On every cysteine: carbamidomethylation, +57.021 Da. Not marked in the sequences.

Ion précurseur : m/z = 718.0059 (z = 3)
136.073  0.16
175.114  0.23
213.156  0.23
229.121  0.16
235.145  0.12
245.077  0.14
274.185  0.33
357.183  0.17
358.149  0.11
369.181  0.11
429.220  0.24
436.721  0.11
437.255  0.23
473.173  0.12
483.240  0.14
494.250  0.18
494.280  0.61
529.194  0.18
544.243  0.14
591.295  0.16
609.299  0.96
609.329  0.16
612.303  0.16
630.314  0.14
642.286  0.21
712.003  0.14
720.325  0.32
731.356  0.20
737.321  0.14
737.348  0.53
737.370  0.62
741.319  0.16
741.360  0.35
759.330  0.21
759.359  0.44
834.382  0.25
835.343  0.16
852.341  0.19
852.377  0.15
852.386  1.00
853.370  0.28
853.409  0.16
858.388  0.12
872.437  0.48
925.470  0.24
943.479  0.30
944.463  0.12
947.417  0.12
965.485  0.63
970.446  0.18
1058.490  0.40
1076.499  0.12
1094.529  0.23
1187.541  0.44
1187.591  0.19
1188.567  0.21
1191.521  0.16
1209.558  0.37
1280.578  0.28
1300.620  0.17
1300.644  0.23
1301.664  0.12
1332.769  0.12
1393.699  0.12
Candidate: IVESGGSELADELDQN[+0.9840]GYVR
Estimated probability: 0.99
Mods: deamidation on N16 | Calculated monoisotopic mass: 2150.9968 Da | Precursor mass error: -0.4 ppm | Share of listed intensity explained: 65% | Backbone bonds with an ion: 13 of 19 | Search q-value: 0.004 | Observed mass: 2150.996 Da
Peaks accounted for: 136.073 is immonium Y | 213.156 is b2 | 245.077 is internal-DE | 274.185 is y2 | 369.181 is y6^2 | 437.255 is y3 | 483.240 is y8^2 | 494.280 is y4 | 609.299 is y5 | 612.303 is b7-H2O | 630.314 is b7 | 712.003 is parent-H2O^3 | 720.325 is y6-NH3 | 731.356 is a8 | 737.348 is y6 | 759.359 is b8 | 834.382 is y7-H2O | 835.343 is y7-NH3 | 852.386 is y7 | 853.370 is y16-H2O^2 | 872.437 is b9 | 925.470 is b10-H2O | 943.479 is b10 | 965.485 is y8 | 970.446 is y18^2 | 1058.490 is b11 | 1076.499 is y9-H2O | 1094.529 is y9 | 1187.541 is b12 | 1191.521 is y10-H2O | 1209.558 is y10 | 1280.578 is y11 | 1300.620 is b13

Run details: Recorded for this sample: organism: Mycobacterium bovis BCG; medium: Sauton medium; extract: SDS-PAGE gel band, in-gel trypsin digest. Proteolysis was carried out with trypsin. Instrument | TripleTOF 5600.